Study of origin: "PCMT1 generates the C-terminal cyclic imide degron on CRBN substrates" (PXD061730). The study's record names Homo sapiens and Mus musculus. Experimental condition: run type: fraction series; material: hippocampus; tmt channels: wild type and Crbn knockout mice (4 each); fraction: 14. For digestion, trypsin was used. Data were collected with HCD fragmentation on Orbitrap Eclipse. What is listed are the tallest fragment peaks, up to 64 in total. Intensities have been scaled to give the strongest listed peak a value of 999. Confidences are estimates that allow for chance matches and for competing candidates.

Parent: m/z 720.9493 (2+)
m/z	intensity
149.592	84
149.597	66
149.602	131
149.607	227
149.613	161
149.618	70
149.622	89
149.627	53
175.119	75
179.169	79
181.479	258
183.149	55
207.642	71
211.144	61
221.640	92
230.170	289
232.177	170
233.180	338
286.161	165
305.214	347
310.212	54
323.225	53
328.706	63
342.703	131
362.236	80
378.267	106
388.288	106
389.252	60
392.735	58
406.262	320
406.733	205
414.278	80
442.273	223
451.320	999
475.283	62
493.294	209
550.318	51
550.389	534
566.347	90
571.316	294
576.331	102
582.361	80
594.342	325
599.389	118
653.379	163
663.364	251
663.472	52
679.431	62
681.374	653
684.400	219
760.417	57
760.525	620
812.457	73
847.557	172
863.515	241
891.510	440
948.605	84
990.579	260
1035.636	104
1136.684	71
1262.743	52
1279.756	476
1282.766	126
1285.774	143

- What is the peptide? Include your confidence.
  [TMTpro]-TSTSPIVK[TMTpro]
Assignment confidence: 0.99

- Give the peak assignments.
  {"183.149": "internal PI-CO", "211.144": "internal PI", "305.214": "intact tag", "310.212": "internal PIV", "378.267": "a1", "406.262": "b1", "451.320": "y1", "475.283": "b2-H2O", "493.294": "b2", "550.389": "y2", "566.347": "a3", "576.331": "b3-H2O", "594.342": "b3", "653.379": "a4", "663.364": "b4-H2O", "663.472": "y3", "681.374": "b4", "760.417": "b5-H2O", "760.525": "y4", "847.557": "y5", "863.515": "a6", "891.510": "b6", "948.605": "y6", "990.579": "b7", "1035.636": "y7"}

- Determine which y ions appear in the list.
  y1, y2, y3, y4, y5, y6 and y7.

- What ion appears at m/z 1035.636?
  The signal at m/z 1035.636 is annotated y7: the last 7 residues (STSPIVK), charge 1+.

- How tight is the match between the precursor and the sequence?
  Calc. m/z 720.9495, error -0.3 ppm.

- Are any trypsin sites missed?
  No, none.